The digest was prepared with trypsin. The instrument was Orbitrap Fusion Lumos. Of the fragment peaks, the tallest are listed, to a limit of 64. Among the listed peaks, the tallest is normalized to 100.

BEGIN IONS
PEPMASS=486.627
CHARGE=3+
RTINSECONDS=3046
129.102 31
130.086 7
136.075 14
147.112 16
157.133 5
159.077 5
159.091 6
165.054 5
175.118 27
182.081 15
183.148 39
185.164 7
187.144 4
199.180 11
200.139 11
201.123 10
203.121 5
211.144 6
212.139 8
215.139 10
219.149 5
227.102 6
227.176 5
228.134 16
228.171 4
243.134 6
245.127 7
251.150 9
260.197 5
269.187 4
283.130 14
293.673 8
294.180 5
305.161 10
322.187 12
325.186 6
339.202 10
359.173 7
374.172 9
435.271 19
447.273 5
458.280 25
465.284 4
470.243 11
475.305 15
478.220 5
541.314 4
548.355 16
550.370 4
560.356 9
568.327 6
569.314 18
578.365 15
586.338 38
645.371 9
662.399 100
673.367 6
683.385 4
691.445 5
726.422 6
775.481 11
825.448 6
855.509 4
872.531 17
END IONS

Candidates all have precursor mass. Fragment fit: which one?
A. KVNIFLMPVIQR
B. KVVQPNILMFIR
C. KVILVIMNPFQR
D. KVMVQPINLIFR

Chosen: D (KVMVQPINLIFR). Counting the matched b and y ions gives 2 for A, 3 for B, 2 for C and 12 for D.

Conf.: 0.99
Ions assigned: 175.118 = y1; 199.180 = int LI-CO; 200.139 = int VQ-CO; 211.144 = b2-NH3; 227.176 = int LI; 228.134 = int VQ; 228.171 = b2; 293.673 = b5^2+; 305.161 = y2-NH3; 322.187 = y2; 325.186 = int VQP; 339.202 = int QPI; 359.173 = int MVQ; 435.271 = y3; 458.280 = b4; 548.355 = y4; 568.327 = b5-H2O; 569.314 = b5-NH3; 586.338 = b5; 645.371 = y5-NH3; 662.399 = y5; 683.385 = b6; 775.481 = y6; 855.509 = y7-NH3; 872.531 = y7